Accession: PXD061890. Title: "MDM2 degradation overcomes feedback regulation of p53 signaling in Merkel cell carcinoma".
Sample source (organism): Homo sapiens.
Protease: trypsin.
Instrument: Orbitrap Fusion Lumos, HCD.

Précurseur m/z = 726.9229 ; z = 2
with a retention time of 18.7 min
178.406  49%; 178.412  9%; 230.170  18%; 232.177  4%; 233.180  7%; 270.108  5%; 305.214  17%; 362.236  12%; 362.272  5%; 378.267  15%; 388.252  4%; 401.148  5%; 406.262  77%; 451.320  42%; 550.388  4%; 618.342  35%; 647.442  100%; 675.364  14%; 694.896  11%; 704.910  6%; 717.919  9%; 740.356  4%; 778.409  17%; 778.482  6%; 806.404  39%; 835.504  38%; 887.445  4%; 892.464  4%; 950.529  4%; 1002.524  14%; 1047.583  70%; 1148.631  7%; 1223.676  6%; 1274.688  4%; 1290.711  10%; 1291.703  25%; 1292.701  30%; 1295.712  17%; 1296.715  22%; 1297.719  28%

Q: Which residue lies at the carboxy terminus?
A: The residue is lysine (K).

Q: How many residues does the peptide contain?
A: A total of 8 residues.

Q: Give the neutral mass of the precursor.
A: Using (m/z − 1.00728) × 2, the mass is 1451.831 Da.

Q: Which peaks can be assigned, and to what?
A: 270.108 int. PDG, 305.214 tag ion, 378.267 a1, 401.148 int. PDGM, 406.262 b1, 451.320 y1, 550.388 y2, 618.342 b3, 647.442 y3, 675.364 b4, 717.919 parent-H2O++, 778.409 a5, 778.482 y4, 806.404 b5, 835.504 y5, 950.529 y6, 1002.524 b7, 1047.583 y7

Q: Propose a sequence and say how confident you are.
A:
1) [+304.2071]-TPDGMPVK[+304.2071], almost certain, 99%